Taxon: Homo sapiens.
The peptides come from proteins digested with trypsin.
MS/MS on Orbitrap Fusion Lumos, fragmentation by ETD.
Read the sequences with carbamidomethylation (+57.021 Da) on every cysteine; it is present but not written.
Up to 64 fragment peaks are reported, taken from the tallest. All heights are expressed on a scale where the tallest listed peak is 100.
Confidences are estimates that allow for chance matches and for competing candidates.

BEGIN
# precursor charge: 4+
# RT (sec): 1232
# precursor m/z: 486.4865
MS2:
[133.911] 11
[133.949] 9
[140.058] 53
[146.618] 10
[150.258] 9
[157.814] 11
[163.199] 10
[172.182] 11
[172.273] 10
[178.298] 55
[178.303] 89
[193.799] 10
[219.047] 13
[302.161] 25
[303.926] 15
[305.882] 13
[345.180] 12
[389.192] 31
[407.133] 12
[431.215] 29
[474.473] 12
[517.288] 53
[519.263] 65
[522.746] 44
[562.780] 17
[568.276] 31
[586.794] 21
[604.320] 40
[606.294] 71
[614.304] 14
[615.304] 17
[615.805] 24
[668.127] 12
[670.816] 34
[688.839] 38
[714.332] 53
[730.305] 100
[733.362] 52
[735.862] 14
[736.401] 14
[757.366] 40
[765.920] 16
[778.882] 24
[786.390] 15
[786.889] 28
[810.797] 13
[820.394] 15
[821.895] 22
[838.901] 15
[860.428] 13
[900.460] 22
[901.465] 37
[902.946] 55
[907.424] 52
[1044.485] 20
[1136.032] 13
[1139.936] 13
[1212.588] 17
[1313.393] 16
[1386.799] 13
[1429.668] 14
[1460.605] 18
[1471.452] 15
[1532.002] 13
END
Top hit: HFSKSESSHKGFHYKH - 99%
Mods: none; Explained intensity: 59%; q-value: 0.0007
Explained peaks:
140.058 z1 +H
431.215 z3 +YK
568.276 z4 +H
900.460 z7 +KGF
519.263 z8^2+ +H
562.780 z9^2+ +S
606.294 z10^2+ +S
670.816 z11^2+ +E
714.332 z12^2+ +S
821.895 z14^2+ +SK
302.161 c2 +HF
389.192 c3 +S
517.288 c4 +K
604.320 c5 +S
733.362 c6 +E
820.394 c7 +S
907.424 c8 +S
1044.485 c9 +H
522.746 c9^2+
586.794 c10^2+ +K
615.304 c11^2+ +G
688.839 c12^2+ +F
757.366 c13^2+ +H
838.901 c14^2+ +Y
902.946 c15^2+ +K
901.465 z7+H
1212.588 z10+H
615.805 c11^2+ M+1